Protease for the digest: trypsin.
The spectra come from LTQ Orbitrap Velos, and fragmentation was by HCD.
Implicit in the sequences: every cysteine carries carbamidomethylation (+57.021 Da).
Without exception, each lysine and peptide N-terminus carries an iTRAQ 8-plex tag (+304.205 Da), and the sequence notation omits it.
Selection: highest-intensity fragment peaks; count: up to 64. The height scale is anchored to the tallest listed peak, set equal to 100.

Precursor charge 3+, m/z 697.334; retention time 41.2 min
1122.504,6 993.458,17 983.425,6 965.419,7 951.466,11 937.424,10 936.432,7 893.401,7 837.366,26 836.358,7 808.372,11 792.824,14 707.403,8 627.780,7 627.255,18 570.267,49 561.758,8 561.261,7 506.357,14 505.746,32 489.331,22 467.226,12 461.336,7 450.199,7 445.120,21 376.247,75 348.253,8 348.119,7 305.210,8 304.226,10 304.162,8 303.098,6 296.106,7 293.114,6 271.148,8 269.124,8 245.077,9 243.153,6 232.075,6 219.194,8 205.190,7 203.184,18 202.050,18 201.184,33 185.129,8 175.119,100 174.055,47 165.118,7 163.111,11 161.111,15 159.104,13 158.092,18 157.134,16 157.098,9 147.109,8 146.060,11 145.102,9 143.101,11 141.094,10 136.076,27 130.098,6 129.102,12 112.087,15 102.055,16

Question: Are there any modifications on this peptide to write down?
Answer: Yes, list dioxidation on W3.

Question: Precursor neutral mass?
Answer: Using (m/z − 1.00728) × 3, the mass is 2088.980 Da.

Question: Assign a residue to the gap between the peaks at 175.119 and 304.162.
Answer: The gap comes to 129.043. The residue that fits is glutamate (E), residue mass 129.043.

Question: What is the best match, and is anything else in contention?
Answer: ALW(+31.99)EDEGVRACYER (90%)

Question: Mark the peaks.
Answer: [(102.055, "imm. E"), (112.087, "imm. R-NH3"), (129.102, "int(GV-CO)"), (136.076, "imm. Y"), (157.098, "int(GV)"), (158.092, "y1-NH3"), (175.119, "y1"), (232.075, "int(AC)"), (245.077, "int(ED)"), (293.114, "int(YE)"), (304.162, "y2"), (305.210, "cleaved tag"), (348.119, "int(W(+31.99)E)"), (348.253, "a1"), (376.247, "b1"), (450.199, "y3-NH3"), (461.336, "a2"), (467.226, "y3"), (489.331, "b2"), (505.746, "y8(2+)"), (561.261, "y9-H2O(2+)"), (561.758, "y9-NH3(2+)"), (570.267, "y9(2+)"), (627.255, "y4"), (627.780, "y10(2+)"), (707.403, "b3"), (792.824, "y12-NH3(2+)"), (837.366, "y6-NH3"), (936.432, "y7-NH3"), (951.466, "b5"), (993.458, "y8-NH3"), (1122.504, "y9-NH3")]

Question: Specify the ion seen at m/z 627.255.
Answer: The ion observed at m/z 627.255 is y4. It represents the last 4 residues (CYER), charge 1+.